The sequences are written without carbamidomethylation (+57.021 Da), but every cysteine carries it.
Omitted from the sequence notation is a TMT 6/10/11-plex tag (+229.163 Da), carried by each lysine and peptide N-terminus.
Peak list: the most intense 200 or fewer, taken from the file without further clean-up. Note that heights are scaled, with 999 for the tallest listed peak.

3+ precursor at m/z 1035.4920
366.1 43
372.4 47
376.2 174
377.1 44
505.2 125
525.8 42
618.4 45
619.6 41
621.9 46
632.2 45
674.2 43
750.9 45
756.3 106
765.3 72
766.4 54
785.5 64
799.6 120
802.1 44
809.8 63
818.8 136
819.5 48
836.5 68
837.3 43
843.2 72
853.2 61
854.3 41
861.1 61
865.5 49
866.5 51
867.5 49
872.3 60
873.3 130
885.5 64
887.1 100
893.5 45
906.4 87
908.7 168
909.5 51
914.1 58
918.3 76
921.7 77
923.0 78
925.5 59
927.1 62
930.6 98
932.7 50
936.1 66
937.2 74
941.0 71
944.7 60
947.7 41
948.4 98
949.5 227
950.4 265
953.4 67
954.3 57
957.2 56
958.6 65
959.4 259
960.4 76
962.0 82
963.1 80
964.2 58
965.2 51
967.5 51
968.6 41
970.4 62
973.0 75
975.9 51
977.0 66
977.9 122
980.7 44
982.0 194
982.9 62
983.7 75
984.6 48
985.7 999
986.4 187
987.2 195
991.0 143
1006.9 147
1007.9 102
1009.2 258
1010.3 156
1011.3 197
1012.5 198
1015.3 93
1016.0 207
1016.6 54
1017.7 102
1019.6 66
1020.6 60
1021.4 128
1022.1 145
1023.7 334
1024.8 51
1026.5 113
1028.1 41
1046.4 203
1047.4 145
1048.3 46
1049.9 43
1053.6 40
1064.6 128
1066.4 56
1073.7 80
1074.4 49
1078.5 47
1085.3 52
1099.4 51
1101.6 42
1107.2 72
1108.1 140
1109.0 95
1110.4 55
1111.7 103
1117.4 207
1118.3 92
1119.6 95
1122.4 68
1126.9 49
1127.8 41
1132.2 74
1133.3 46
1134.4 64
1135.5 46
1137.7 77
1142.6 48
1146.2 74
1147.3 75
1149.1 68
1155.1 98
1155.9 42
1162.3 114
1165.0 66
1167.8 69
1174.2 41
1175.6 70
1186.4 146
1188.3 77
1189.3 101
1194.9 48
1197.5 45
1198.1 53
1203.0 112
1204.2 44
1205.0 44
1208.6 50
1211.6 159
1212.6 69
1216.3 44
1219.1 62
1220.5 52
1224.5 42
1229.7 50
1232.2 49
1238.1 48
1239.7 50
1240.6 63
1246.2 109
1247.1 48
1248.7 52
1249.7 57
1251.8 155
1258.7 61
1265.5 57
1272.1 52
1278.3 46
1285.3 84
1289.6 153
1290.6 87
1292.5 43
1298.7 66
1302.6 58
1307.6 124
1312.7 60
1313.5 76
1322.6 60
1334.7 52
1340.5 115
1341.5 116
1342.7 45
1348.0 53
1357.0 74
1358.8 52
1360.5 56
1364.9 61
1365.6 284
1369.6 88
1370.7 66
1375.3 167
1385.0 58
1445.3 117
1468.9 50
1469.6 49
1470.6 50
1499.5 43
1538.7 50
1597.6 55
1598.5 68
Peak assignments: y1 = 376.2, y2 = 505.2, y3 = 618.4, y4 = 785.5, y6 = 959.4, y7 = 1046.4, y8 = 1117.4, y10 = 1289.6, y13++ = 818.8, b4 = 765.3, b6 = 949.5, b7 = 1064.6, b8 = 1211.6, b9 = 1340.5, b11++ = 799.6, b13++ = 908.7, y7-H3PO4 = 948.4, y8-H3PO4 = 1019.6, y13-H3PO4 = 1538.7, b15-H2O++ = 985.7, b18-H2O++ = 1108.1, b21-H3PO4++ = 1251.8, y1 isotope = 377.1, y6 isotope = 960.4, y7 isotope = 1047.4, y8 isotope = 1118.3, b8 isotope = 1212.6, y10 isotope = 1290.6, b9 isotope = 1341.5
Proposed peptide: LCYVALDFEQEM[Oxidation]ATAASSSS[Phospho]LEK - moderate; or LCYVALDFEQEM[Oxidation]ATAASSS[Phospho]SLEK - very weak; or LCYVALDFEQEM[Oxidation]ATAASS[Phospho]SSLEK - very weak

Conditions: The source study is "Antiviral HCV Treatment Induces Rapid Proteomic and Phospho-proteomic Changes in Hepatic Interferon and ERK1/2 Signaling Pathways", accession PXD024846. The sample was sourced from Homo sapiens. Sample conditions: material: liver biopsy; clinical group: chronic hepatitis C virus infection; treatment: before and after direct-acting antiviral therapy mixed in TMT plex. Instrument for these spectra: Orbitrap Fusion. Fragment masses are of low resolution, good to about 0.5 m/z.